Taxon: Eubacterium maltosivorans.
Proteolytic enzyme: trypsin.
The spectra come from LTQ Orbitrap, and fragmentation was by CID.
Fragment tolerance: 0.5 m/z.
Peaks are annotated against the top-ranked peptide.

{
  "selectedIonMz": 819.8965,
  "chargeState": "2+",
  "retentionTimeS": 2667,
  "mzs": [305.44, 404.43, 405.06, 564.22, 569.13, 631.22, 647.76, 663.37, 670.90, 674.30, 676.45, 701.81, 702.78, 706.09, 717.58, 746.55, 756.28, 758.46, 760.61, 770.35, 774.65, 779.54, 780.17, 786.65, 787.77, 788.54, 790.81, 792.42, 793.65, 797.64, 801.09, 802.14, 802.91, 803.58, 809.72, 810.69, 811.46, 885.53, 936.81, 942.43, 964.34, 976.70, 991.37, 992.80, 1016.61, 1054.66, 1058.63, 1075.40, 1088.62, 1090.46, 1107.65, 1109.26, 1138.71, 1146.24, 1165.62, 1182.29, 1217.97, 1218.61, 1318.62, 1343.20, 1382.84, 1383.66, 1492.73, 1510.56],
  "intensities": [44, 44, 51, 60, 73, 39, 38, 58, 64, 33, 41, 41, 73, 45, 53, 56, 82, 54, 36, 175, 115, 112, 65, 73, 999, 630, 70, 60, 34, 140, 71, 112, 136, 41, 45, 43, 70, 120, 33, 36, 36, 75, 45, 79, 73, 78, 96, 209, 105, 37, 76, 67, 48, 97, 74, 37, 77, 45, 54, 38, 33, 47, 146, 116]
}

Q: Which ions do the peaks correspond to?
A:
* 564.22 = y5
* 663.37 = y6
* 756.28 = y13 2+
* 792.42 = y7
* 1058.63 = b9-NH3
* 1075.40 = b9
* 1382.84 = y12
* 1492.73 = b13
* 1510.56 = y13

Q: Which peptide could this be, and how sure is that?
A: {"KQENFAEEVAAQM(+15.99)K": 0.99}